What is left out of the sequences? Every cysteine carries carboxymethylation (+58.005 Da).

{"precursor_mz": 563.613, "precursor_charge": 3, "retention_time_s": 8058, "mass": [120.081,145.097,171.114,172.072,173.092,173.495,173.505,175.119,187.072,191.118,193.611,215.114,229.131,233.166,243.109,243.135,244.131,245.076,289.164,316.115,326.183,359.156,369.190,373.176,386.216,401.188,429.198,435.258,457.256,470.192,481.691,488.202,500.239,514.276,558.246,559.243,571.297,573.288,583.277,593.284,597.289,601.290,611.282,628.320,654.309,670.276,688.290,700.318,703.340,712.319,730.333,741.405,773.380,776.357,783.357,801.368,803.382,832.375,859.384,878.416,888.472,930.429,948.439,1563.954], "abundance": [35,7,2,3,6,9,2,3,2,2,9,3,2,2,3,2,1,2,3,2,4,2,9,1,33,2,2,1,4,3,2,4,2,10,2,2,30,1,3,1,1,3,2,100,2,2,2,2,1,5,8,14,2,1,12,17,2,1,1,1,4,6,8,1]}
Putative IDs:
* TAADELEAFLGGGAPGGR, 99%
PTMs: none
Elemental formula: C72H113N21O26
Calculated mass: 1687.8166 Da
Cleavages seen: 15 of 17
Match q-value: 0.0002
Protein's organism: Homo sapiens
Stretches of unproven order: T1-A2
Peak assignments:
628.320  y(8)
120.081  imm(F)
386.216  y(4)
571.297  y(7)
801.368  b(8)
741.405  y(9)
783.357  b(8)-H2O
514.276  y(6)
369.190  y(4)-NH3
193.611  y(4) 2+
948.439  b(9)
730.333  b(7)
145.097  a(2)
930.429  b(9)-H2O
173.092  b(2)
712.319  b(7)-H2O
888.472  y(10)
457.256  y(5)
488.202  b(5)
583.277  b(6)-H2O
175.119  y(1)
470.192  b(5)-H2O
243.109  internal GGGA
172.072  internal GGG
601.290  b(6)
215.114  y(2)-NH3
289.164  y(3)
171.114  internal LG
243.135  internal EL
359.156  b(4)
429.198  internal ADEL
316.115  internal ADE
187.072  internal AD
229.131  y(5) 2+
245.076  internal DE
573.288  a(6)
244.131  b(3)

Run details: Sample organism: Homo sapiens. Enzymatic digestion was performed using trypsin. MS used: Orbitrap Fusion.